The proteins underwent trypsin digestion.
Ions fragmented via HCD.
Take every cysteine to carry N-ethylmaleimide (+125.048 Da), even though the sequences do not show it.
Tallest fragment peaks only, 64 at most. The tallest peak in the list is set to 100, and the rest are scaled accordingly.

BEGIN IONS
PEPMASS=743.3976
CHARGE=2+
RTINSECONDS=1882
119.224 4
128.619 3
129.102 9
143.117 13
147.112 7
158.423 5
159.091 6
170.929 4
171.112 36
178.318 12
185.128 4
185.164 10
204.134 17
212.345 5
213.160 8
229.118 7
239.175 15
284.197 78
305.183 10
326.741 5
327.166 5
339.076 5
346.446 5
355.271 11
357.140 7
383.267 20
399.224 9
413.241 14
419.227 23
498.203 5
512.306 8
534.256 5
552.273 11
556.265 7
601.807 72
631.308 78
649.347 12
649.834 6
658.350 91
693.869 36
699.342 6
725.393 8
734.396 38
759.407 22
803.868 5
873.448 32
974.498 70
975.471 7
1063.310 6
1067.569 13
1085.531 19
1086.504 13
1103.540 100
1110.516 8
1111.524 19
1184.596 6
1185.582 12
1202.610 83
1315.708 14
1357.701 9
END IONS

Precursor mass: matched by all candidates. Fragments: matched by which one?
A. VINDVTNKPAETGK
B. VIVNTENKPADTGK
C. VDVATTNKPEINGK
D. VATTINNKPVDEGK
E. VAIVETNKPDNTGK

E

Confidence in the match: 99%
Fragment matches:
* 129.102 = y1-H2O
* 143.117 = a2
* 147.112 = y1
* 171.112 = b2
* 185.128 = internal-AI
* 185.164 = internal-IV-CO
* 204.134 = y2
* 213.160 = internal-IV
* 229.118 = internal-VE
* 284.197 = b3
* 305.183 = y3
* 355.271 = a4
* 383.267 = b4
* 413.241 = internal-AIVE
* 419.227 = y4
* 512.306 = b5
* 534.256 = y5
* 552.273 = y10 2+
* 601.807 = y11 2+
* 631.308 = y6
* 649.347 = y12-H2O 2+
* 649.834 = y12-NH3 2+
* 658.350 = y12 2+
* 693.869 = y13 2+
* 734.396 = precursor-H2O 2+
* 759.407 = y7
* 873.448 = y8
* 974.498 = y9
* 1067.569 = b10
* 1085.531 = y10-H2O
* 1086.504 = y10-NH3
* 1103.540 = y10
* 1184.596 = y11-H2O
* 1185.582 = y11-NH3
* 1202.610 = y11
* 1315.708 = y12